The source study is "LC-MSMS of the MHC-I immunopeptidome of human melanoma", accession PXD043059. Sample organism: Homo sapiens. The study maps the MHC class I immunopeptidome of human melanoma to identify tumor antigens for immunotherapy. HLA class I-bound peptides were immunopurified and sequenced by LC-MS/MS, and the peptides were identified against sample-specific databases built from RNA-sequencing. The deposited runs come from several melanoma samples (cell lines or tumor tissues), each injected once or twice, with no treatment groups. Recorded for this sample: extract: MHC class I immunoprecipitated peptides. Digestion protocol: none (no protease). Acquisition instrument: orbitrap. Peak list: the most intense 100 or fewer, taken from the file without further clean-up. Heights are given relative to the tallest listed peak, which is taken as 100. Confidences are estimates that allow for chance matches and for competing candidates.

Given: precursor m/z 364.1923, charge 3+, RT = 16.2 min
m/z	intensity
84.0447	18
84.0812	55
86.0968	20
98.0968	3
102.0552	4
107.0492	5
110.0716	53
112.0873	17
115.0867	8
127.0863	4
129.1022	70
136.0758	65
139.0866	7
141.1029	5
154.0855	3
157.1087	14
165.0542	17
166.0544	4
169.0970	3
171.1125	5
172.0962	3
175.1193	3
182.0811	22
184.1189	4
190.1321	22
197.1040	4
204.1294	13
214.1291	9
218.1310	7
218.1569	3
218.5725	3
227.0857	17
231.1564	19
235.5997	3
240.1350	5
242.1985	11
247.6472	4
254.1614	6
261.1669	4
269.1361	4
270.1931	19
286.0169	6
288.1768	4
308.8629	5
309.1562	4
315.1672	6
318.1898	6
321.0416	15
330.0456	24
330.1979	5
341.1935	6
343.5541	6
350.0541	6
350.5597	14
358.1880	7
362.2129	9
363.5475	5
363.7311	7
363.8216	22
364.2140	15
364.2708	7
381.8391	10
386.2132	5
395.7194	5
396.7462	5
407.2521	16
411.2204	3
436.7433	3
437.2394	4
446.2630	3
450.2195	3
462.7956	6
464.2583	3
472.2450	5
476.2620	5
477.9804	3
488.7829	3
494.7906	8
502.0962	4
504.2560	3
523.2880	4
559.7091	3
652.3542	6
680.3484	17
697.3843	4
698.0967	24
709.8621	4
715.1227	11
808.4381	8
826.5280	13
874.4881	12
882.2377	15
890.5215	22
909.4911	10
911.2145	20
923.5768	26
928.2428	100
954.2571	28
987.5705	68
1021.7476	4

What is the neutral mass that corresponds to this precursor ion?
1089.555 Da, from (m/z − 1.00728) × 3.

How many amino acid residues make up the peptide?
Its length is 9 residues.

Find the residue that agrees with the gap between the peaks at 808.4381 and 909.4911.
Gap 101.0530: threonine (T), residue mass 101.0477.

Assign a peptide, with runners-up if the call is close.
1. RIHSGEKTY 0.99

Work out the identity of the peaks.
84.0447 (immonium E-H2O) | 84.0812 (immonium K-NH3) | 86.0968 (immonium L/I) | 102.0552 (immonium E) | 110.0716 (immonium H) | 112.0873 (immonium R-NH3) | 127.0863 (b2-NH3(2+)) | 136.0758 (immonium Y) | 182.0811 (y1) | 204.1294 (b3(2+)) | 242.1985 (a2) | 247.6472 (b4(2+)) | 270.1931 (b2) | 315.1672 (GEK internal) | 358.1880 (p-H2O(3+)) | 395.7194 (b7-H2O(2+)) | 407.2521 (b3) | 411.2204 (y3) | 652.3542 (a6) | 680.3484 (b6) | 808.4381 (b7) | 909.4911 (b8)